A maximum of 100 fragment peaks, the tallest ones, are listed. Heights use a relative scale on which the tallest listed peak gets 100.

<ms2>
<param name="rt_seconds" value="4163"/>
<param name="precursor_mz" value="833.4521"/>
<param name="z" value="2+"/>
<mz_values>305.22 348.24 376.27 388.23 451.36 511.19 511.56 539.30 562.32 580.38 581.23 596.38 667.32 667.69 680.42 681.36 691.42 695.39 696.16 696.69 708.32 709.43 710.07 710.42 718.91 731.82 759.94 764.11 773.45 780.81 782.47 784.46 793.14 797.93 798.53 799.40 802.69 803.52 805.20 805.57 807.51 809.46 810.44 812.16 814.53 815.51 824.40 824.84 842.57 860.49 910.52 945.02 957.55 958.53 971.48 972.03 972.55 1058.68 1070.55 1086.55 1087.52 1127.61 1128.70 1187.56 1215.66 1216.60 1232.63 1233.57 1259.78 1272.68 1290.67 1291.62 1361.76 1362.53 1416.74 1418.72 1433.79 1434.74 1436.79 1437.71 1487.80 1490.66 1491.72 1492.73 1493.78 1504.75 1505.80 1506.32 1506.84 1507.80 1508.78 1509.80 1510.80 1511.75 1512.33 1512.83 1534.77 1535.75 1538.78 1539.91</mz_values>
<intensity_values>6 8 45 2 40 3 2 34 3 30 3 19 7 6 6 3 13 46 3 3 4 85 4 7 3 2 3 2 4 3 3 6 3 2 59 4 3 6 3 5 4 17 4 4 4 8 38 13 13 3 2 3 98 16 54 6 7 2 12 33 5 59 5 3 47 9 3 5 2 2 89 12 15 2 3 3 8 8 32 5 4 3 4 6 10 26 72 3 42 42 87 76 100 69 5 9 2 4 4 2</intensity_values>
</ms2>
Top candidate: [+304.2071]-AYGVFDEEK[+304.2071] 99%
Precursor error: -0.6 ppm
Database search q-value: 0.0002
From protein: Alkyl hydroperoxide reductase E (KY5_2445c, A0A291Q7J0)
Protein positions: 107-115
Precursor neutral mass: 1664.890 Da
Fragment matches: 451.36 -> y1; 580.38 -> y2; 709.43 -> y3; 824.40 -> y4; 971.48 -> y5; 1070.55 -> y6; 1127.61 -> y7; 1290.67 -> y8; 376.27 -> b1; 539.30 -> b2; 596.38 -> b3; 695.39 -> b4; 842.57 -> b5; 957.55 -> b6; 1086.55 -> b7; 1215.66 -> b8; 562.32 -> y2-H2O; 691.42 -> y3-H2O; 807.51 -> y4-NH3; 1272.68 -> y8-H2O; 348.24 -> a1; 814.53 -> a5; 581.23 -> y2 isotope; 958.53 -> b6 isotope; 1087.52 -> b7 isotope; 1128.70 -> y7 isotope; 1216.60 -> b8 isotope; 1291.62 -> y8 isotope

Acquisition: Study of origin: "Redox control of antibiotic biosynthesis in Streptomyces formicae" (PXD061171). The origin of the sample is Streptomyces formicae. The sample: material: whole-cell biomass; medium: SFM agar; time: 5 days growth. Digestion of the proteins employed trypsin. Fragmentation was carried out by CID, with Orbitrap Eclipse as the instrument. The fragment scans are low resolution (about ±0.5 m/z).